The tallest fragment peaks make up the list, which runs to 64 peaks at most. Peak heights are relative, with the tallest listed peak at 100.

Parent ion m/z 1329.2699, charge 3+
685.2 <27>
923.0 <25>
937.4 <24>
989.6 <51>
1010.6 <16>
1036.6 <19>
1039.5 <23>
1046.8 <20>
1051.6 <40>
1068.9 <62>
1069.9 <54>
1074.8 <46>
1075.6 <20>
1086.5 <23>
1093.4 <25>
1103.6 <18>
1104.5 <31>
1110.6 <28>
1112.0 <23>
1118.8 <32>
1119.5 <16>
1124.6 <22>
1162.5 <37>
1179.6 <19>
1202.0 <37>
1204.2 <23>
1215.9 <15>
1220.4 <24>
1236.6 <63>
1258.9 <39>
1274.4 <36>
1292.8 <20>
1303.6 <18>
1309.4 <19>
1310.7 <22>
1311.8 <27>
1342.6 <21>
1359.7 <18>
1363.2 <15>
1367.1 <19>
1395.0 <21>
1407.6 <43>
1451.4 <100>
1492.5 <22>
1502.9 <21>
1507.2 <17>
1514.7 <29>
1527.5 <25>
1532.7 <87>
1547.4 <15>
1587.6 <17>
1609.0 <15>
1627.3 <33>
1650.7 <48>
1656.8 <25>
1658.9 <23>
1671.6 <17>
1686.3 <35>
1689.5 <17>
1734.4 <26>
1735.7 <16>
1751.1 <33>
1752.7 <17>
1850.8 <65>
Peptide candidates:
  GSWSVVC[Carbamidomethyl]FYPADFSFVC[Carbamidomethyl]PTELEDLQNQYEELQK 90%
Modified residues: carbamidomethylation on C7 and carbamidomethylation on C17 | Precursor mass error: +0.4 ppm | Share of listed intensity explained: 25% | Backbone bonds with an ion: 11 of 32 | Protein: Alkyl hydroperoxide reductase C (ahpC, P0A0B5) | Residues: 33-65 | Organism: Staphylococcus aureus | Observed mass: 3984.788 Da | Order taken from the database: G1-F8, P10-D12, F13-F15, C17-T19, E20-E22, Q27-K33
Marked peaks: y25++ at 1532.7, b11-H2O at 1236.6, y17++ at 1068.9, y11 at 1407.6, y8 at 1051.6, y18++ at 1118.8, b19++ at 1104.5, y7 at 937.4, b9 at 1086.5, y10 at 1292.8, y21++ at 1309.4, y9 at 1179.6

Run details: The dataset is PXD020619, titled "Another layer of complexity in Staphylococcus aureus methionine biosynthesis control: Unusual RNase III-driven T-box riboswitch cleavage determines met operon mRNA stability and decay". The sample analysed here came from Staphylococcus aureus subsp. aureus str. Newman. The digesting enzyme was trypsin. Fragmentation was done with CID. Fragments were measured at unit resolution, so match them within 0.5 m/z.